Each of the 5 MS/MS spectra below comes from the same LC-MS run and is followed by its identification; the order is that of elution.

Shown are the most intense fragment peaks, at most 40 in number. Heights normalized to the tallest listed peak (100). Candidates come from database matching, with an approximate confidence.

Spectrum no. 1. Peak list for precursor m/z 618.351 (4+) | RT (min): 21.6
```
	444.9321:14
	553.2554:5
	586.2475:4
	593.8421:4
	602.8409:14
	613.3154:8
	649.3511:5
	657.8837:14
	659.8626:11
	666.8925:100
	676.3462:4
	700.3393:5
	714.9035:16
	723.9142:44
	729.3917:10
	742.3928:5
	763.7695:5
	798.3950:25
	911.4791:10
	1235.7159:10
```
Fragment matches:
  1235.7159 y10
  666.8925 y11^2 +P
  444.9321 y11^3
  723.9142 y12^2 +N
  798.3950 b7
  911.4791 b8 +L
  657.8837 y11-H2O^2
  714.9035 y12-H2O^2
  553.2554 b5-NH3
Best match: VLQNDIDLLNPPAELEKRKHK, 90%
Theoretical neutral mass: 2469.3704 Da | Explained intensity: 76%

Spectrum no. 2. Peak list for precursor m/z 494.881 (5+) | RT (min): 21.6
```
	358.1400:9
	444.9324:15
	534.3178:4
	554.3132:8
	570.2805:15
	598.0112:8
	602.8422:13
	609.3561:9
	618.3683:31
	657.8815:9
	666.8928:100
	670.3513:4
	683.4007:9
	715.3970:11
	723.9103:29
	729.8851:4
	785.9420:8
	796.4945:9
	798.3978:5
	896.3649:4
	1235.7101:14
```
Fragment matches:
  534.3178 y8^2
  1235.7101 y10 +PA
  618.3683 y10^2
  666.8928 y11^2 +P
  444.9324 y11^3
  723.9103 y12^2 +N
  570.2805 b5
  798.3978 b7 +ID
  609.3561 y10-H2O^2
  657.8815 y11-H2O^2
  715.3970 y12-NH3^2
Best match: VLQNDIDLLNPPAELEKRKHK, 90%
Theoretical neutral mass: 2469.3704 Da | Explained intensity: 76%

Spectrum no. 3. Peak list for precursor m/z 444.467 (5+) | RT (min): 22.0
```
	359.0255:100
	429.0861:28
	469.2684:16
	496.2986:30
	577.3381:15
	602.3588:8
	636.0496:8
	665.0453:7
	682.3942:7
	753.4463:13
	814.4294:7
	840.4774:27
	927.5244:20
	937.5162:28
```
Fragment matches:
  496.2986 y4
  682.3942 y6 +SV
  753.4463 y7 +A
  840.4774 y8 +S
  937.5162 y9 +P
  469.2684 y9^2
  927.5244 b8
Best match: ILSTINRELLKPSASVALHR, 90%
Theoretical neutral mass: 2217.2957 Da | Explained intensity: 45%

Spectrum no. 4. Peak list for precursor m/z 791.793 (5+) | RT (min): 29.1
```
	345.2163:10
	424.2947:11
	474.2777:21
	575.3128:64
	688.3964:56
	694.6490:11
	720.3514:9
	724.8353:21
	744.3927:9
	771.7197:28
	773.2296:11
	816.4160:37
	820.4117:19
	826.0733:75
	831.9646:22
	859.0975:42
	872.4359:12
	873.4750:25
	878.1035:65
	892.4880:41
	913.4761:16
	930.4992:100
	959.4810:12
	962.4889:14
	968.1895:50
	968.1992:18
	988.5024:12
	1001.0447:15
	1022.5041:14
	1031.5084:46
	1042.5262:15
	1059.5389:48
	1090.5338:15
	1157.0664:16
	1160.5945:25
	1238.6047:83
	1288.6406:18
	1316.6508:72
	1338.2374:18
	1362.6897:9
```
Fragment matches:
  575.3128 y5
  688.3964 y6 +L
  873.4750 y8 +GQ
  930.4992 y9 +G
  1059.5389 y10 +E
  1160.5945 y11 +T
  959.4810 b16^2
  1031.5084 b18^2 +GS
  720.3514 b19^3 +P
  1157.0664 b21^2 +PG
  771.7197 b21^3
  1238.6047 b22^2 +Y
  826.0733 b22^3
  859.0975 b23^3 +V
  1316.6508 b24^2 +G
  878.1035 b24^3
  913.4761 y9-NH3
  1042.5262 y10-NH3
  1362.6897 y13-H2O
  1022.5041 b18-H2O^2
Best match: LDMSEFMERHTVSKLIGSPPGYVGYTEGGQLTEAVR, 90%
Theoretical neutral mass: 3953.9292 Da | Explained intensity: 68%

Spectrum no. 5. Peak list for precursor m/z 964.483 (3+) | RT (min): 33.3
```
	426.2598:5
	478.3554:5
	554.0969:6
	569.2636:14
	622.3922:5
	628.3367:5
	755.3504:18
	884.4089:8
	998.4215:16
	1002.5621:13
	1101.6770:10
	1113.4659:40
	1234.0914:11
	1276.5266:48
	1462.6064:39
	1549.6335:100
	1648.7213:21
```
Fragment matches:
  569.2636 y5
  755.3504 y6 +W
  998.4215 y8 +NE
  1113.4659 y9 +D
  1276.5266 y10 +Y
  1462.6064 y11 +W
  1549.6335 y12 +S
  1648.7213 y13 +V
  628.3367 b7
  1002.5621 b10 +KFV
Best match: AGIALSDKFVKLVSWYDNEWGYSSR, 90%
Theoretical neutral mass: 2890.4290 Da | Explained intensity: 86%

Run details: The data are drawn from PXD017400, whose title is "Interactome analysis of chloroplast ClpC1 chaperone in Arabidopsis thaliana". Organism(s): Arabidopsis thaliana. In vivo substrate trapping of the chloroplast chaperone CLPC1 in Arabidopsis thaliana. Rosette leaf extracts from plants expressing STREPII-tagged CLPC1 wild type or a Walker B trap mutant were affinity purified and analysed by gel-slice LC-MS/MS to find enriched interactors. Experimental condition: material: rosette leaf, StrepTactin affinity eluate. For digestion, trypsin was used. The mass spectrometer used for acquisition was Q Exactive.